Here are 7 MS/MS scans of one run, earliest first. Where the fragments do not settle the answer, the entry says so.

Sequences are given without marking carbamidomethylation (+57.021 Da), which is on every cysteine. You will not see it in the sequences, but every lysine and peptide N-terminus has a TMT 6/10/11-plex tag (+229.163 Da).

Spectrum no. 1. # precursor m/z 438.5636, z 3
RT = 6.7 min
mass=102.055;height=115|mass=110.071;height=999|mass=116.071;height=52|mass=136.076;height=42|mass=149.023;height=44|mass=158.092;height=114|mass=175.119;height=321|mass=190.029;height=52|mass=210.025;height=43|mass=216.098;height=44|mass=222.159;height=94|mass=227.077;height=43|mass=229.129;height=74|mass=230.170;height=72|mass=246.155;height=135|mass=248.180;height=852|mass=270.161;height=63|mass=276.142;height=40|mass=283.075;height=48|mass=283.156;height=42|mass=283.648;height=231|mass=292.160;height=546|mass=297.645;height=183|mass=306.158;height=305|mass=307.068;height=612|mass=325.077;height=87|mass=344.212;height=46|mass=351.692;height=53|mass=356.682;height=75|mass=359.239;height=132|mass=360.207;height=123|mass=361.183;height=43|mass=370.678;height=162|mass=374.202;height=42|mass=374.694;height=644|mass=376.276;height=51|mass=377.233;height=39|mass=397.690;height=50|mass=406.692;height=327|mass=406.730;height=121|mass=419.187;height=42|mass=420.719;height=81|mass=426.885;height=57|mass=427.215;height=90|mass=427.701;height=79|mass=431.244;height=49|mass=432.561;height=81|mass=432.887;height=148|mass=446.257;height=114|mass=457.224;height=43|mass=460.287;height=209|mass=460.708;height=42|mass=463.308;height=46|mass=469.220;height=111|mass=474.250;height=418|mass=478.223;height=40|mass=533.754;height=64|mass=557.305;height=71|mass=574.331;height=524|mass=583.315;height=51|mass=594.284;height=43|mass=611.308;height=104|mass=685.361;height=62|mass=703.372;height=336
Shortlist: unknown

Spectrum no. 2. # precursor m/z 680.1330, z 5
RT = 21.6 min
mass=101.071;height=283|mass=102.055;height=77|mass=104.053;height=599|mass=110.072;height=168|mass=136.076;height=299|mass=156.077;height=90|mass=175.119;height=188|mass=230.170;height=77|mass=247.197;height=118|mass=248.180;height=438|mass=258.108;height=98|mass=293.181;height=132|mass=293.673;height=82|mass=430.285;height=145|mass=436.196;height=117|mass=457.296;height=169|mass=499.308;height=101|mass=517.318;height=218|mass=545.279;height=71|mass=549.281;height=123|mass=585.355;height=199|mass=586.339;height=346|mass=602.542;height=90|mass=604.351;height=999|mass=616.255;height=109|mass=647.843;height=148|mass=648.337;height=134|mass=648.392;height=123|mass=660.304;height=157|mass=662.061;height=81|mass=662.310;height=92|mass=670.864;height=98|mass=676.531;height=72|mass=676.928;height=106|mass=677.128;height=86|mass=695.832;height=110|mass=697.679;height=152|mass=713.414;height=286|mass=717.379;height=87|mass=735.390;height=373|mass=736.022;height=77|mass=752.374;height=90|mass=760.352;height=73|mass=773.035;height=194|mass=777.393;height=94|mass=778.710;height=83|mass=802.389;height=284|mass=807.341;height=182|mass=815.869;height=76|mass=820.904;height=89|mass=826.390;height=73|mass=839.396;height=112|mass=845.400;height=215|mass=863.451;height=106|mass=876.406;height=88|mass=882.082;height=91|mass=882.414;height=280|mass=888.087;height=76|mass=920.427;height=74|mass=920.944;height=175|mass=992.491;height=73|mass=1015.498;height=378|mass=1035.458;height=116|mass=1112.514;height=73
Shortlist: no peptide assigned

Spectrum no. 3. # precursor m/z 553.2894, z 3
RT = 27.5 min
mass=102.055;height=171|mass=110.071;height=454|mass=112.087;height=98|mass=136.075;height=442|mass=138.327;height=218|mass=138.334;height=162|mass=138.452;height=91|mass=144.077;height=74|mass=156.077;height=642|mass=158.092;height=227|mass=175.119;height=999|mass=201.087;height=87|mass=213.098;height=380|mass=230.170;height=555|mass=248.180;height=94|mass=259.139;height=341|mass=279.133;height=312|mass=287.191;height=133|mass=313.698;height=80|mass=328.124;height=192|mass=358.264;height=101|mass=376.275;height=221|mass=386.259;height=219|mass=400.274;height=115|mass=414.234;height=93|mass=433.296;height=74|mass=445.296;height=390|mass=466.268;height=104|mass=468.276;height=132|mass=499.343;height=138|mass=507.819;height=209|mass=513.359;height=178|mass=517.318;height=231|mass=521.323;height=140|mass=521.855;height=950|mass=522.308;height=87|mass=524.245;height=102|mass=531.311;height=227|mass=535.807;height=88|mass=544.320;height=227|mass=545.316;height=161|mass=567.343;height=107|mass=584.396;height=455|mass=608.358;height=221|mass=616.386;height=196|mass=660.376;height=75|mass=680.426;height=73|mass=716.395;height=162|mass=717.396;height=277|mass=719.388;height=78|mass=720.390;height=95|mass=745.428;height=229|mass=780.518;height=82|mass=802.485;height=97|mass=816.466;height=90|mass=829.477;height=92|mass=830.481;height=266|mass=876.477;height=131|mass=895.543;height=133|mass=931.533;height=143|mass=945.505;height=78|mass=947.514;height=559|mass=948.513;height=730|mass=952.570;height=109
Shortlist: none found

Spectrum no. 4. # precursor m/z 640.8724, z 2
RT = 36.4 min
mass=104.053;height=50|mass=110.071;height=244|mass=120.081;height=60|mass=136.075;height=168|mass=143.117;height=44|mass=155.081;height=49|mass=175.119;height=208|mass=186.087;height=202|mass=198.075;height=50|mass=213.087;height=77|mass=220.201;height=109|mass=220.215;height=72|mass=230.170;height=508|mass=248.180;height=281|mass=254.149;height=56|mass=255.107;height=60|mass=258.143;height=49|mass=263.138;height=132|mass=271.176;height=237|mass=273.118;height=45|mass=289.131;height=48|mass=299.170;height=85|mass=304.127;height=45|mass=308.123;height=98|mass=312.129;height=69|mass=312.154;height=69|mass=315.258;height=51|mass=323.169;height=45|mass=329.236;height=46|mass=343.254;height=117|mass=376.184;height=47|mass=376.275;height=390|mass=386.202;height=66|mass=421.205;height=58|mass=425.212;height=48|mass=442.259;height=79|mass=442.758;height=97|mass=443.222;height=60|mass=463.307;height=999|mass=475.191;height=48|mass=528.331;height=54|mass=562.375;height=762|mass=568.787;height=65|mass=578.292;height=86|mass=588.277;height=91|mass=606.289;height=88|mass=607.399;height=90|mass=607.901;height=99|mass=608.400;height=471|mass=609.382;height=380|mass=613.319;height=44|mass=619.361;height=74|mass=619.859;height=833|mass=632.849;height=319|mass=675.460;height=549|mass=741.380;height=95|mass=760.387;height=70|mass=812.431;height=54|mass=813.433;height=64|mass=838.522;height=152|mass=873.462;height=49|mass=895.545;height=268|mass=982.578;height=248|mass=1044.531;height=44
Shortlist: no confident match

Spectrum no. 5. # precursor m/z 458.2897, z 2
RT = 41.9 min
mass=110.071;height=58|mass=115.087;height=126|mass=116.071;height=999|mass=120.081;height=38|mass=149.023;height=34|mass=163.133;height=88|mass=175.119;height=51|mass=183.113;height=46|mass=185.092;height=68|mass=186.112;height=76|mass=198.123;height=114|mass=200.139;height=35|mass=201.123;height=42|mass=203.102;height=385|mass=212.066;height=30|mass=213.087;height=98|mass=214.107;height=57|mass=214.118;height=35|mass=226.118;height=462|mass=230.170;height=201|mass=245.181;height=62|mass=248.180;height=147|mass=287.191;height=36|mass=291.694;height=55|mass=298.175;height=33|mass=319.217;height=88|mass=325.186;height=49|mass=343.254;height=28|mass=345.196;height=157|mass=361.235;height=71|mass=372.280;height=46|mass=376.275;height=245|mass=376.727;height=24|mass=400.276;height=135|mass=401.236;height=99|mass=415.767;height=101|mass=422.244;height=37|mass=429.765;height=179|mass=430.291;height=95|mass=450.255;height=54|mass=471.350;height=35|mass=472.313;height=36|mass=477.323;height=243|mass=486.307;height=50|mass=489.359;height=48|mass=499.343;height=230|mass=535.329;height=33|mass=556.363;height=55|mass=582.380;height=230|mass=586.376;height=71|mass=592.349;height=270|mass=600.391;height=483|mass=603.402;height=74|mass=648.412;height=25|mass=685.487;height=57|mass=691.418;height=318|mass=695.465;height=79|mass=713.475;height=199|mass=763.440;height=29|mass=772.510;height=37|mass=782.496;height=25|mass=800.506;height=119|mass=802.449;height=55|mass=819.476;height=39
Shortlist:
* GLVTLSP, 85%
PTMs: only the fixed ones; Precursor mass error: +1.0 ppm
What each peak is:
116.071 → y1+
183.113 → internal VT-H2O
185.092 → y2-H2O+
201.123 → internal VT
203.102 → y2+
230.170 → intact tag
287.191 → b1+
298.175 → y3-H2O+
372.280 → a2+
400.276 → b2+
401.236 → internal VTLS
471.350 → a3+
499.343 → b3+
582.380 → b4-H2O+
600.391 → b4+
695.465 → b5-H2O+
713.475 → b5+
772.510 → a6+
782.496 → b6-H2O+
800.506 → b6+

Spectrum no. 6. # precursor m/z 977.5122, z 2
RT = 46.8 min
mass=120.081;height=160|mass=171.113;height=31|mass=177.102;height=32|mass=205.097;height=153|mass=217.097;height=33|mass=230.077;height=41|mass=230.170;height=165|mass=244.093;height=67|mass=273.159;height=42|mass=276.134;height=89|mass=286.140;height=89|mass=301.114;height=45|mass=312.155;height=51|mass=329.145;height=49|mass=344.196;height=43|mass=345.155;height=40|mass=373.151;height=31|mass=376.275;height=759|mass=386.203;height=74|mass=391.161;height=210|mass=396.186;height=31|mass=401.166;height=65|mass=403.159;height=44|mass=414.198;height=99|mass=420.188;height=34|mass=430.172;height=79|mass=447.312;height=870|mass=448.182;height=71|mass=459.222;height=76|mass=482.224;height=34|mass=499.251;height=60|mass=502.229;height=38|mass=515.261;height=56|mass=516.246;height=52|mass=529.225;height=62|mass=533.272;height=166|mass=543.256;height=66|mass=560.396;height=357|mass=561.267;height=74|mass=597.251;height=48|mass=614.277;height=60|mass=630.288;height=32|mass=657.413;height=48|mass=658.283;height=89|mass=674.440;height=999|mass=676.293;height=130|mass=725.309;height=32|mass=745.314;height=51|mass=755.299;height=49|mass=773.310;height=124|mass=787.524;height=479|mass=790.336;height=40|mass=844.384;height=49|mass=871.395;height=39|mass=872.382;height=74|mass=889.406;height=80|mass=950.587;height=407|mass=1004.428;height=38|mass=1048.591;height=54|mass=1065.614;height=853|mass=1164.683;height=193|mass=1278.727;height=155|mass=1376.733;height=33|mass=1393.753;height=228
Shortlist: none found

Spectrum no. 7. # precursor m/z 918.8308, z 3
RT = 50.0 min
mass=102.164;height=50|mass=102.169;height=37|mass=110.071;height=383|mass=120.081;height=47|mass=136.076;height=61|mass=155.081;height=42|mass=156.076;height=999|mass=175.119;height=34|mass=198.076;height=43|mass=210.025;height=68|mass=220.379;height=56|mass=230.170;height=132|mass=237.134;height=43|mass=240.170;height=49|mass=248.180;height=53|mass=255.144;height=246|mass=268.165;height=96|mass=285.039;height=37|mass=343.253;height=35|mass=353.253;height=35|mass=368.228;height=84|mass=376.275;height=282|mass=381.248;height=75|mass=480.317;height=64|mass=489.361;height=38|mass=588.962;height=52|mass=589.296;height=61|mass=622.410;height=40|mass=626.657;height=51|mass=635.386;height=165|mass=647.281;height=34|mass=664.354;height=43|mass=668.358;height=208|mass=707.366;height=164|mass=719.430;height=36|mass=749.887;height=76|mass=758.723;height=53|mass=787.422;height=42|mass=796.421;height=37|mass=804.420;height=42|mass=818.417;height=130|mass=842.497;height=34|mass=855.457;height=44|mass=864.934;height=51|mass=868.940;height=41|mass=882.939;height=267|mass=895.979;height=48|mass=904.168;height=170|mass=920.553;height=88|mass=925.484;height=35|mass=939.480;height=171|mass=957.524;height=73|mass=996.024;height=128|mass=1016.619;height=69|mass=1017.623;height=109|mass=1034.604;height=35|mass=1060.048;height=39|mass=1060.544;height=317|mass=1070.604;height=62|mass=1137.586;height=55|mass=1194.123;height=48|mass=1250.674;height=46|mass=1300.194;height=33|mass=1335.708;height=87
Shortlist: no peptide assigned

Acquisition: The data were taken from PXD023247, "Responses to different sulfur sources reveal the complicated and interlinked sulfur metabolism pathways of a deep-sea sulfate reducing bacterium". Sample species: Oceanidesulfovibrio marinus. Cells lysed by sonication in 8 M urea; reduced, alkylated, trypsin digested; TMT labelled, pooled; high-pH reverse-phase fractionation; nanoLC-MS/MS on Q Exactive Plus, NSI positive mode, data-dependent acquisition. Sample conditions: run type: fraction series; strain: CS1; material: cells. Protease: trypsin. Mass spectrometer: Q Exactive Plus. Fragmentation method: HCD.